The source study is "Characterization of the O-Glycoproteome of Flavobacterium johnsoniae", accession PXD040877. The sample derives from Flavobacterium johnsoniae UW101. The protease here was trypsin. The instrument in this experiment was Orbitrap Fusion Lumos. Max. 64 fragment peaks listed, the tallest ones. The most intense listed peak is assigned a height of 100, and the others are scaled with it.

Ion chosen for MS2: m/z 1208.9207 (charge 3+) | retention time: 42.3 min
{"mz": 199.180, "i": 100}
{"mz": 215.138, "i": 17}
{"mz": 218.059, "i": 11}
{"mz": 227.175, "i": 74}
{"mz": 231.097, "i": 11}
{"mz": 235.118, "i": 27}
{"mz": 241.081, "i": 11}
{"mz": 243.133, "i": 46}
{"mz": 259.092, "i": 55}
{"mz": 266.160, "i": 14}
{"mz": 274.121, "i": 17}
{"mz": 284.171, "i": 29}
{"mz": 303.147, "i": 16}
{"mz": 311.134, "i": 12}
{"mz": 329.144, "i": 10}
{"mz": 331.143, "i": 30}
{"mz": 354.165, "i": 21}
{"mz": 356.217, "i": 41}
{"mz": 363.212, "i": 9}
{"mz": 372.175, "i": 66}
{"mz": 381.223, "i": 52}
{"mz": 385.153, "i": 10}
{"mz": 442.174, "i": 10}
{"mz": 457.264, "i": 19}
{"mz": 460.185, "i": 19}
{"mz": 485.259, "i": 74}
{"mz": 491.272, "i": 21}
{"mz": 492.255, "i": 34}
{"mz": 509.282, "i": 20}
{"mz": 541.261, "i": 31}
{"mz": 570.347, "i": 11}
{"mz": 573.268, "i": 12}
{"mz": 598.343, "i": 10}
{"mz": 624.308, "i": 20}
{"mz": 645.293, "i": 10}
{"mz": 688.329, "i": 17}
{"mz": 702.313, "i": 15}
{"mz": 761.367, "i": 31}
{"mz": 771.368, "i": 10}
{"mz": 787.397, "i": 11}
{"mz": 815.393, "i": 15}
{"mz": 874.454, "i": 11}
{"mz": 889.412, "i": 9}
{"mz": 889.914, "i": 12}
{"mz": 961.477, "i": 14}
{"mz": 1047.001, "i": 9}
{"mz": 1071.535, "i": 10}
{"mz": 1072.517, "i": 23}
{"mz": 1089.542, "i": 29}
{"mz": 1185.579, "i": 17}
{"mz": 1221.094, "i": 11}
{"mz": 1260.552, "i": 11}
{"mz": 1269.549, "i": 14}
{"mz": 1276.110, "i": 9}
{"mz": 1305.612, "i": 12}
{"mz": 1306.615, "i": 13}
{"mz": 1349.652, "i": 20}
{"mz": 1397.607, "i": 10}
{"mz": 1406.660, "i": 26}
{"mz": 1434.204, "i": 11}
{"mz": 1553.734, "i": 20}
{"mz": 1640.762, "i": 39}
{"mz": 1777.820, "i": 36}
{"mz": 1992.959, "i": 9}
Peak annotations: 284.17 [y2], 381.22 [y3], 509.28 [y4], 624.31 [y5], 761.37 [y6], 874.45 [y7], 961.48 [y8], 1089.54 [y9], 1305.61 [y11], 1406.66 [y12], 1553.73 [y13], 1640.76 [y14], 1777.82 [y15], 889.41 [y15(2+)], 1047.00 [y18(2+)], 1434.20 [y25(2+)], 227.18 [b2], 356.22 [b3], 485.26 [b4], 598.34 [b5], 815.39 [b7], 1185.58 [b10], 266.16 [y2-H2O], 363.21 [y3-H2O], 491.27 [y4-H2O], 492.26 [y4-NH3], 1071.54 [y9-H2O], 1072.52 [y9-NH3], 1276.11 [y22-NH3(2+)], 199.18 [a2], 457.26 [a4], 570.35 [a5], 787.40 [a7], 215.14 [int. IT], 218.06 [int. C[+57.0215]G], 231.10 [int. EE-CO], 235.12 [int. PH], 241.08 [int. EE-H2O], 243.13 [int. IE], 259.09 [int. EE], 274.12 [int. LC[+57.0215]], 311.13 [int. EQA-H2O], 329.14 [int. EQA], 331.14 [int. LC[+57.0215]G], 354.17 [int. IEE-H2O], 372.18 [int. IEE], 460.19 [int. ELC[+57.0215]G], 889.91 [y15(2+)+i], 1306.62 [y11+i]
Ranked matches:
1) IIEELC[+57.0215]GIEQAYITTIHSFTTDQSLHDQPHK (99%)
Calculated mass: 3623.7566 Da
Cleavages seen: 21 of 30
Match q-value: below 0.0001
Measured neutral mass: 3623.740 Da
Residues the ladder does not order: I8-Q10, A11-I13, T14-I16, T21-D22, H30-K31